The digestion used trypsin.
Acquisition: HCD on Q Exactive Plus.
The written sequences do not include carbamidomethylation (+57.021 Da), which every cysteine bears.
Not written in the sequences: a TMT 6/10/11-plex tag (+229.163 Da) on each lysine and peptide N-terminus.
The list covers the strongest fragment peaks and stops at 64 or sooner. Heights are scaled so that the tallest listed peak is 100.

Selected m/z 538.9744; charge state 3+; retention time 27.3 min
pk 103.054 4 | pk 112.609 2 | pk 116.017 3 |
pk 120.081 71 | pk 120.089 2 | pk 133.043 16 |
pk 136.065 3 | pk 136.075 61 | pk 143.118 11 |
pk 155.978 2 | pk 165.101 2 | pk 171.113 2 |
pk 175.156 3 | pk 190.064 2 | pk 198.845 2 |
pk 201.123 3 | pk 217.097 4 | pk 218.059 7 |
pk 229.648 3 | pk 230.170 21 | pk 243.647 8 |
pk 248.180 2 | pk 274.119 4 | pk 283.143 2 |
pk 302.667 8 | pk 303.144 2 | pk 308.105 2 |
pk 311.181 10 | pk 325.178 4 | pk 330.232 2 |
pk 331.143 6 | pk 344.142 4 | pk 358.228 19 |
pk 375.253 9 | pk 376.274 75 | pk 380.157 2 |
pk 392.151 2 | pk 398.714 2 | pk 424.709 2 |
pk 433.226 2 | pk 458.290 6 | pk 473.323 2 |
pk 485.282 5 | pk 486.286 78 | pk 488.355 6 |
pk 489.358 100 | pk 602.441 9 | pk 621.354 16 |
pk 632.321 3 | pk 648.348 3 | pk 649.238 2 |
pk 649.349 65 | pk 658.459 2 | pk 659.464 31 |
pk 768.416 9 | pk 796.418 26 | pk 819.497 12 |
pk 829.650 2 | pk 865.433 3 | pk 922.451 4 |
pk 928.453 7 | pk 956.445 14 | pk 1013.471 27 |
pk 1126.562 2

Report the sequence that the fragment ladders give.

The precursor m/z of 538.9744 at charge 3+ translates to a neutral mass of 1613.901 Da.

The y-ion series, read from the C-terminus, with a start of 19.018 (water plus a proton):
y1 376.274: +357.256 = K(+229.16)
y2 489.358: +113.084 = L/I
y3 602.441: +113.083 = L/I
y4 659.464: +57.023 = G
y5 819.497: +160.033 = C(+57.02)
Final y -> MH+: 795.41 = a gap that this step does not resolve

b series read N-terminus first; origin at a proton (1.007):
b1 358.228: +357.221 = Q with the terminal +229.16
b2 486.286: +128.058 = Q
b3 649.349: +163.063 = Y
b4 796.418: +147.069 = F
b5 956.445: +160.027 = C(+57.02)
b6 1013.471: +57.026 = G
b7 1126.562: +113.091 = L/I
The whole peptide (MH+ - H2O) lies 470.34 above the last b ion, matching a gap that fits K(+229.16) + L/I (order open)

Record: peptide QQYFCGILK, matched; mass 1613.901 Da, calculated. Caveat: nothing in these steps tells L from I.

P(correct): 99%
Peaks accounted for: 376.27 = y1 | 489.36 = y2 | 602.44 = y3 | 659.46 = y4 | 330.23 = y4^2+ | 819.50 = y5 | 358.23 = b1 | 486.29 = b2 | 649.35 = b3 | 796.42 = b4 | 956.45 = b5 | 1013.47 = b6 | 1126.56 = b7 | 632.32 = b3-NH3 | 458.29 = a2 | 621.35 = a3 | 928.45 = a5 | 143.12 = internal GI-CO | 171.11 = internal GI | 190.06 = internal CG-CO | 218.06 = internal CG | 308.11 = internal FC | 331.14 = internal CGI | 120.08 = immonium F | 133.04 = immonium C(cam) | 136.08 = immonium Y | 230.17 = tag ion